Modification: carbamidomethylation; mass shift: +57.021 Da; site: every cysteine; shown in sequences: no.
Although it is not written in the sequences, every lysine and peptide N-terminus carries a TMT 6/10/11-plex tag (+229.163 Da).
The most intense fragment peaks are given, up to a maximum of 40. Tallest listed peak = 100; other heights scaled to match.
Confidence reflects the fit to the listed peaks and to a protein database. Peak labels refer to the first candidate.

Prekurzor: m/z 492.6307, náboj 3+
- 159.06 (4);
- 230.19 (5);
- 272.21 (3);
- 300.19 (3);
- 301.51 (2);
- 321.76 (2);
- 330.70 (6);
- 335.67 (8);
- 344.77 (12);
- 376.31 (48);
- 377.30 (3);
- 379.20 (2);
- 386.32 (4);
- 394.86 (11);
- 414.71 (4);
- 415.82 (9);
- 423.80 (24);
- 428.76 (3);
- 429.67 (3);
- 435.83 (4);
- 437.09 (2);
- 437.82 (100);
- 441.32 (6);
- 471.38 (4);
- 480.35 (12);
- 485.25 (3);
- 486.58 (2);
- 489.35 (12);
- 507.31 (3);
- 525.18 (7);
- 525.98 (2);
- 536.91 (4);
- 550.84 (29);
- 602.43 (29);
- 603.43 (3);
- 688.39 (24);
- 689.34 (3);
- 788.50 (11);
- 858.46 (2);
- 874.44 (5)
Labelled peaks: 376.31 = y1; 489.35 = y2; 602.43 = y3; 788.50 = y4; 394.86 = y4++; 525.18 = b3; 688.39 = b4; 344.77 = b4++; 874.44 = b5; 437.82 = b5++; 550.84 = b7++; 471.38 = y2-H2O; 507.31 = b3-H2O; 335.67 = b4-H2O++; 428.76 = b5-H2O++; 485.25 = b6-H2O++; 159.06 = imm. W; 377.30 = y1 M+1; 525.98 = b3 M+1; 603.43 = y3 M+1; 689.34 = b4 M+1
Peptide call: AHSYWLLK
Estimated probability: 99%
Competing matches: nothing close
Mass error: +0.0 ppm
Bond coverage: 5 of 7
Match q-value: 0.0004
Protein match: Bromodomain-containing protein 1 (BRD1, O95696)
Stretches of unproven order: A1-S3

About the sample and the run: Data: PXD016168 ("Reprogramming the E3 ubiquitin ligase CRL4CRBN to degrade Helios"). The sample was sourced from Homo sapiens. Recorded for this sample: run type: fraction series; strain: Jurkat; material: cells; health: T-cell acute lymphoblastic leukemia cell line; time: 4 hours; tmt channels: vehicle (DMSO) x3, ALV1 1 µM, ALV2 1 µM; fraction: 2. Digestion protease: trypsin. Instrument = Orbitrap Fusion Lumos; fragmentation = CID. Fragment m/z values are accurate only to about 0.5.